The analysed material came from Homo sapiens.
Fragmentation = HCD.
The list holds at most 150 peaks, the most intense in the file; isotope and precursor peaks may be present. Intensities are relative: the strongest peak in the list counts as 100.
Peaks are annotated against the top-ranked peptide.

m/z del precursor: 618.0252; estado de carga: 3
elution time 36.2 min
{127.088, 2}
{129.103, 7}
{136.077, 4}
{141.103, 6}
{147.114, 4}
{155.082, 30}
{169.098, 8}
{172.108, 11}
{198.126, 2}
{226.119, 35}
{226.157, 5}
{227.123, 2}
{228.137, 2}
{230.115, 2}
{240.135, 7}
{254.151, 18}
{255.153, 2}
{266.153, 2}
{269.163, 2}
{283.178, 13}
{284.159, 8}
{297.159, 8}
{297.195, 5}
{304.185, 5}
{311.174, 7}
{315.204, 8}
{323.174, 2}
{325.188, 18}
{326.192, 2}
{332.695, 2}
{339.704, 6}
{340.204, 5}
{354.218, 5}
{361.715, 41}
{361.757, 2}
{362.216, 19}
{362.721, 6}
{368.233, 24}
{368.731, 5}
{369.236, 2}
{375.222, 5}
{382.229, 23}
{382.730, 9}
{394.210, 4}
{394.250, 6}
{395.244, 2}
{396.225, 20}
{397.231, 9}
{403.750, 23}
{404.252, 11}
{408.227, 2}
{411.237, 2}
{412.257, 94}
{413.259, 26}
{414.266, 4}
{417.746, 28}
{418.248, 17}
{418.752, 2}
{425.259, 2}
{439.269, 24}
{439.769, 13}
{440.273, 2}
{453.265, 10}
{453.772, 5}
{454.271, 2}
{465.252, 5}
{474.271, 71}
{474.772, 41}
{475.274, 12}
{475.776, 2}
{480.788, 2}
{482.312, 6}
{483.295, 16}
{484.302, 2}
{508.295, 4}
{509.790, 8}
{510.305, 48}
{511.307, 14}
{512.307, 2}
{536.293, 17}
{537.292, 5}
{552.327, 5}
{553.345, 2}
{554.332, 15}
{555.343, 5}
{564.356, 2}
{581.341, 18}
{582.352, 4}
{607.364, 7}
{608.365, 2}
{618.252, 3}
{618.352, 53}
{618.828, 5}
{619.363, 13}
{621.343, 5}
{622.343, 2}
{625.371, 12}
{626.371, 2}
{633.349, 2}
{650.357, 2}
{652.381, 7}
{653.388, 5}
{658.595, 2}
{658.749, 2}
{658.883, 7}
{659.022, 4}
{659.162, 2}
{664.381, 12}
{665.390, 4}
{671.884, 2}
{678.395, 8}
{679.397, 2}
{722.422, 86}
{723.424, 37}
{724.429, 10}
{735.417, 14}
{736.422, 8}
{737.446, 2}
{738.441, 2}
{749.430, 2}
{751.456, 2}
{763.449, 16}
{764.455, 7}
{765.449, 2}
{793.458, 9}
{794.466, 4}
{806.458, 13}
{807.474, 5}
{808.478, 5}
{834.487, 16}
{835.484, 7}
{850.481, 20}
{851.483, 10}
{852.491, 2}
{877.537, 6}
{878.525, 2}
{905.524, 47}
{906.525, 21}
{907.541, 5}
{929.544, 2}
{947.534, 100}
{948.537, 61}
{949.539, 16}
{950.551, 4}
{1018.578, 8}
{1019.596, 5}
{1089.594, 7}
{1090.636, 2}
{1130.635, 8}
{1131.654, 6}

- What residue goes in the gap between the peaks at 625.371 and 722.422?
  A gap of 97.051 fits proline (P), residue mass 97.053.

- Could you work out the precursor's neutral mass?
  M = (m/z − 1.00728) × 3 = 1851.054 Da.

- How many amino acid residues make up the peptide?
  Residue count: 22.

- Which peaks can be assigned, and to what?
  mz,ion
147.114,y1+
315.204,y3+
412.257,y4+
483.295,y5+
554.332,y6+
625.371,y7+
722.422,y8+
361.715,y8++
793.458,y9+
850.481,y10+
947.534,y11+
474.271,y11++
1018.578,y12+
509.790,y12++
671.884,y16++
155.082,b2+
283.178,b3+
354.218,b4+
411.237,b5+
510.305,b6+
607.364,b7+
304.185,b7++
664.381,b8+
332.695,b8++
763.449,b9+
382.229,b9++
834.487,b10+
417.746,b10++
905.524,b11+
453.265,b11++
1130.635,b14+
129.103,y1-H2O+
297.195,y3-H2O+
394.250,y4-H2O+
266.153,b3-NH3+
169.098,b4-NH3++
394.210,b5-NH3+
127.088,a2+
482.312,a6+
226.119,int APG
228.137,int AGV
240.135,int AAP
254.151,int GVP
297.159,int AAPG
311.174,int GVPG
323.174,int PGAP
325.188,int AGVP
396.225,int PGVAA
408.227,int PAAAP
227.123,int APG isotope
255.153,int GVP isotope
326.192,int AGVP isotope
362.216,y8++ isotope
362.721,y8++ 2nd isotope
382.730,b9++ isotope
397.231,int PGVAA isotope
413.259,y4+ isotope
414.266,y4+ 2nd isotope
418.248,b10++ isotope
418.752,b10++ 2nd isotope
474.772,y11++ isotope
475.274,y11++ 2nd isotope
475.776,y11++ 3rd isotope
484.302,y5+ isotope
511.307,b6+ isotope
512.307,b6+ 2nd isotope
608.365,b7+ isotope
626.371,y7+ isotope
665.390,b8+ isotope
723.424,y8+ isotope
724.429,y8+ 2nd isotope
764.455,b9+ isotope
794.466,y9+ isotope
835.484,b10+ isotope
851.483,y10+ isotope
852.491,y10+ 2nd isotope
906.525,b11+ isotope
948.537,y11+ isotope
949.539,y11+ 2nd isotope

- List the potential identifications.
  PGKAGVPGVAAPGAPAAAPPAK
Confidence in the match: 99%

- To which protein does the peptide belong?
  Serine/threonine-protein kinase PLK1 (PLK1, P53350), residues 17 to 38.

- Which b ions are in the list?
  b2, b3, b4, b5, b6, b7, b8, b9, b10, b11 and b14.

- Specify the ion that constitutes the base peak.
  At m/z 947.534: y11+, corresponding to the last 11 residues (PGAPAAAPPAK), charge 1+.